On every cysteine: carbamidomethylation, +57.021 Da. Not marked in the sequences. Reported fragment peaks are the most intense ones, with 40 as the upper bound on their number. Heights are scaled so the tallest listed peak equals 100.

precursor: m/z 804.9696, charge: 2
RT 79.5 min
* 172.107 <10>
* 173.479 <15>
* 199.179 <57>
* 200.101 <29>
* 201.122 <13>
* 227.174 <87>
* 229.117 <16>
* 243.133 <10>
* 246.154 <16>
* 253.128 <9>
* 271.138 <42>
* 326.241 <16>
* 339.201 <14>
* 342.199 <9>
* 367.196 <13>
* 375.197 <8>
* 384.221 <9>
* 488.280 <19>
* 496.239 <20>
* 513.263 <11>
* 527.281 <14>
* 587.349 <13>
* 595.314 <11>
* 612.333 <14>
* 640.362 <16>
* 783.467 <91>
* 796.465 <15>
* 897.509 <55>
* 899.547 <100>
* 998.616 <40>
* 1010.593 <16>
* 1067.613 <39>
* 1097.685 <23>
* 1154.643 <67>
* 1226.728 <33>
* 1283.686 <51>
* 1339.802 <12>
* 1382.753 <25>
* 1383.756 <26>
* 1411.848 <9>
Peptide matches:
1) LLVESGLNPVVLEAR (0.99)
Chemical formula: C72H125N19O22; Theoretical neutral mass: 1607.9247 Da; Precursor mass error: -0.0 ppm; Share of listed intensity explained: 58%; Bond coverage: 11 of 14; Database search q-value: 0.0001; Protein match: Amine oxidase (ROHU_018650, A0A498N7T6); Protein positions: 23-37; Organism: Labeo rohita; Precursor neutral mass: 1607.925 Da; Order not fixed by the main ion series: P9-V10, A14-R15
Marked peaks: {"y7+": 783.467, "b2+": 227.174, "y11+": 1154.643, "a2+": 199.179, "y8+": 897.509, "y12+": 1283.686, "y10+": 1067.613, "y13+ isotope": 1383.756, "y13+": 1382.753, "y4+": 488.280, "b3+": 326.241, "int(VE)": 229.117, "y2+": 246.154, "y9+": 1010.593, "int(VE-CO)": 201.122, "y5+": 587.349, "int(LE)": 243.133, "int(LVE)": 342.199, "y3+": 375.197}
Likely also present: QAAIEVVPSASALIIK/2 at m/z 805.48, with b2+ 200.101, b3+ 271.138, b4+ 384.221, b5+ 513.263, b6+ 612.333, y9+ 899.547, y10+ 998.616, y11+ 1097.685, y12+ 1226.728, y13+ 1339.802

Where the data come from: This one is from Labeo rohita. Digest: trypsin. Tandem mass spectra were obtained on Orbitrap Fusion by means of HCD fragmentation.